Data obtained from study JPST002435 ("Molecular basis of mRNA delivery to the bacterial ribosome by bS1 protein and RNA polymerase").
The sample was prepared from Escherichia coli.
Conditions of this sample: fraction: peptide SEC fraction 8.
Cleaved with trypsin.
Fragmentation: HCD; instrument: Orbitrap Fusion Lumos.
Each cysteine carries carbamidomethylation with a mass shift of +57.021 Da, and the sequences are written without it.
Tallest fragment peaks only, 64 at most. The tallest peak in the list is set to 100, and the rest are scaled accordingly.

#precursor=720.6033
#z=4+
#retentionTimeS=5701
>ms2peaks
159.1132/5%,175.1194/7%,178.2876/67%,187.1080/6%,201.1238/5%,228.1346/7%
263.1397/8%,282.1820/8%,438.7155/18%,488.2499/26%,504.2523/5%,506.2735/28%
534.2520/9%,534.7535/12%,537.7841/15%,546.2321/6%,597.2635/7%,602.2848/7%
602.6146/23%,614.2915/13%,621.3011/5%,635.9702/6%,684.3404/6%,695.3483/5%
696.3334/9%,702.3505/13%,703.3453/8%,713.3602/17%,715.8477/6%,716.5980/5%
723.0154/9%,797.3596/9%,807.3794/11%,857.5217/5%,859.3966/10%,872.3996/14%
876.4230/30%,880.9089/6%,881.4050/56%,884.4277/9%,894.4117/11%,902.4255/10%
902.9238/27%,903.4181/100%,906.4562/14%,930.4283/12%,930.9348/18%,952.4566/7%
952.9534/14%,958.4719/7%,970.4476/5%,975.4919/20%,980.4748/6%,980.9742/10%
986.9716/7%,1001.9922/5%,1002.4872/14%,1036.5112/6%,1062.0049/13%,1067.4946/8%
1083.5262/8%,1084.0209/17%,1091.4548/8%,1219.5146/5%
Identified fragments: no assignments
Top candidate: none found
Precursor neutral mass: 2878.384 Da